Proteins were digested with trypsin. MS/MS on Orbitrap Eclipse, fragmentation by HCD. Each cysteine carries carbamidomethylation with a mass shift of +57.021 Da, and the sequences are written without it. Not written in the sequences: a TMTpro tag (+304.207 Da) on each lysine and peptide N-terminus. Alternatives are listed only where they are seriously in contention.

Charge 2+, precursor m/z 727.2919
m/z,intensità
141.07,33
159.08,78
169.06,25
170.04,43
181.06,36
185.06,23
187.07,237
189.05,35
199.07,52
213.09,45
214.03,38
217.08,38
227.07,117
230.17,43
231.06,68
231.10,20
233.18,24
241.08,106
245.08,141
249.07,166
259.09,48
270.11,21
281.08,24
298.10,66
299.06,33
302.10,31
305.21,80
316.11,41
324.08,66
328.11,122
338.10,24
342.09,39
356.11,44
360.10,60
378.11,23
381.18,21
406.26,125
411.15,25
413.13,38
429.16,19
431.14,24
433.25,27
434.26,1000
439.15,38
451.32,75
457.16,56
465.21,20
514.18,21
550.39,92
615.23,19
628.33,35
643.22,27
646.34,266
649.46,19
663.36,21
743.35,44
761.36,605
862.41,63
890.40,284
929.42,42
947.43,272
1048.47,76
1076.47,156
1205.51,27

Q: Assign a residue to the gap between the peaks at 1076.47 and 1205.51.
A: The step is 129.04; glutamate (E) has residue mass 129.04 and matches it.

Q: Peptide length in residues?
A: 10 residues in total.

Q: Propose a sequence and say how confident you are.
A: EPDDEGEEDD - 99%

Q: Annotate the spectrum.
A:
mz,ion
434.26,b1
761.36,b4
890.40,b5
947.43,b6
646.34,b3
187.07,internal EG
249.07,y2
1076.47,b7
245.08,internal DE
406.26,a1
328.11,internal PDD
227.07,internal DE-H2O
241.08,internal EE-H2O
305.21,tag ion
159.08,internal EG-CO
1048.47,a7
231.06,y2-H2O
298.10,internal EGE-H2O
862.41,a5
360.10,y3-H2O
457.16,internal PDDE
259.09,internal EE
213.09,internal PD
743.35,b4-H2O
929.42,b6-H2O
316.11,internal EGE
217.08,internal DE-CO
628.33,b3-H2O
302.10,internal DEG
1205.51,b8
643.22,internal PDDEGE
169.06,internal EG-H2O
431.14,internal DEGE
378.11,y3
514.18,internal PDDEG
231.10,internal EE-CO